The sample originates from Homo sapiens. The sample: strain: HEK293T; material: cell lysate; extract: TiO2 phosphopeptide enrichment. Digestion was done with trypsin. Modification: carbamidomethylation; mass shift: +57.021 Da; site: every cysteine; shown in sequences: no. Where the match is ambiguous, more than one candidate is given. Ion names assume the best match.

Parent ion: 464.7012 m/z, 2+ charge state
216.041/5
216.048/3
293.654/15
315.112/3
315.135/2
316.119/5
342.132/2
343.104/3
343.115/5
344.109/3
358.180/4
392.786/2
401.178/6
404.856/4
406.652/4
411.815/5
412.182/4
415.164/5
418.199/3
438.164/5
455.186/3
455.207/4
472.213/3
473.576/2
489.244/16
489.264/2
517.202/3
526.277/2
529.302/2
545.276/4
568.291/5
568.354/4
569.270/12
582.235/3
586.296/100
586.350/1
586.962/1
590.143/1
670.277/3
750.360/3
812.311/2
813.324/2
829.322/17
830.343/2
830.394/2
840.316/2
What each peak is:
- 418.199: y_3 +NER
- 489.244: y_4 +A
- 586.296: y_5 +P
- 293.654: y_5++
- 829.322: y_6 +Y[Phospho]
- 415.164: y_6++
- 343.104: b_2 +VY[Phospho]
- 401.178: y_3-NH3
- 472.213: y_4-NH3
- 568.291: y_5-H2O
- 569.270: y_5-NH3
- 812.311: y_6-NH3
- 406.652: y_6-NH3++
- 315.112: a_2
- 412.182: internal-PANE
- 216.041: immonium Y(ph)
Matches: {"VY[Phospho]PANER": "99%"}
Mods: phosphorylation on Y2; Calculated monoisotopic mass: 927.3851 Da; Precursor mass error: +2.9 ppm; Share of listed intensity explained: 70%; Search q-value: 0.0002; Protein's organism: Homo sapiens; Measured neutral mass: 927.388 Da; Stretches of unproven order: N5-R7